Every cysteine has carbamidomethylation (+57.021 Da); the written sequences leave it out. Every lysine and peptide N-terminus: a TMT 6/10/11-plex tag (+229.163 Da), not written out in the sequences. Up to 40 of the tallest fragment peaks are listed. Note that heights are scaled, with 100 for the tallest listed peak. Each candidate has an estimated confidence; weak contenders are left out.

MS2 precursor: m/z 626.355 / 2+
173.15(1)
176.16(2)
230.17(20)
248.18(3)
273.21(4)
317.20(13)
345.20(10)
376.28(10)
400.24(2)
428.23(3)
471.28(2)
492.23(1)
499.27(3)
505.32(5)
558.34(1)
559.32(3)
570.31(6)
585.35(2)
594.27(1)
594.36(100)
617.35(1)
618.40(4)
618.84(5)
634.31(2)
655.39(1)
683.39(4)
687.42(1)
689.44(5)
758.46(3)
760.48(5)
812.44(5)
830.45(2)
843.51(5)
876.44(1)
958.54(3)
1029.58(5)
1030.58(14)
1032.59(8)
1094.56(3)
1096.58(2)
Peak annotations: 376.28 -> y1 +K | 505.32 -> y2 +E | 618.40 -> y3 +L | 689.44 -> y4 +A | 760.48 -> y5 +A | 345.20 -> b1 +D | 492.23 -> b2 +M[+15.9949] | 634.31 -> b4 +AA | 876.44 -> b6 +LE | 843.51 -> y6-CH4SO | 428.23 -> b2-CH4SO | 499.27 -> b3-CH4SO | 570.31 -> b4-CH4SO | 683.39 -> b5-CH4SO | 812.44 -> b6-CH4SO | 317.20 -> a1 | 594.36 -> precursor-CH4SO(2+) | 617.35 -> precursor-H2O(2+) | 230.17 -> whole tag
Best candidate: DM[+15.9949]AALEK
Chance of being right: 99%
Also possible: none found
Theoretical neutral mass: 1250.6946 Da
Explained intensity: 75%
Bonds covered: 6 of 6
Order taken from the database: none

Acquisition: The study covers Homo sapiens and Mus musculus. Conditions of this sample: method: TMT isobaric labelling, high pH reversed-phase fractionation, nanoLC-MS/MS DDA; fraction: fraction 11. Protease used: trypsin. Fragmentation used: HCD.